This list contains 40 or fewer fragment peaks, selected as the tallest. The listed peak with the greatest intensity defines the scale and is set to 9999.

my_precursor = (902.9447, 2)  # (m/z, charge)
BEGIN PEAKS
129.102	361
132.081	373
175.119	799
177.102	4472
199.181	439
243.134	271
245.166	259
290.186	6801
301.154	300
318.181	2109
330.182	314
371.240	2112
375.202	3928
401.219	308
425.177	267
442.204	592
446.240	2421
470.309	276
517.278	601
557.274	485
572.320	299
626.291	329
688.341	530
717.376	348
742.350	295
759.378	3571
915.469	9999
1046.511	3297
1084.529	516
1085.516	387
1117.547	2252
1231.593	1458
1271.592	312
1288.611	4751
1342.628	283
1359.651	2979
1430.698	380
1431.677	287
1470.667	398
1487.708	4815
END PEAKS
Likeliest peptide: [Carbamidomethyl]-FLGAAGNAMPTSC[Carbamidomethyl]VPVR
Confidence: 0.55
Measured neutral mass: 1803.875 Da
Ions assigned:
| m/z | ion |
|---|---|
| 175.119 | y1 |
| 371.240 | y3 |
| 470.309 | y4 |
| 717.376 | y6 |
| 915.469 | y8 |
| 1046.511 | y9 |
| 1117.547 | y10 |
| 1231.593 | y11 |
| 1288.611 | y12 |
| 1359.651 | y13 |
| 1430.698 | y14 |
| 1487.708 | y15 |
| 318.181 | b2 |
| 375.202 | b3 |
| 446.240 | b4 |
| 517.278 | b5 |
| 688.341 | b7 |
| 759.378 | b8 |
| 1271.592 | y12-NH3 |
| 1342.628 | y13-NH3 |
| 742.350 | b8-NH3 |
| 177.102 | a1 |
| 290.186 | a2 |

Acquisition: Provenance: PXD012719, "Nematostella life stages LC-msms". The sample analysed here came from Nematostella vectensis. Proteolysis was carried out with trypsin. MS/MS acquired on Q Exactive. Peaks come from MaxQuant's processed lists, in which most multiply charged fragments are given as 1+.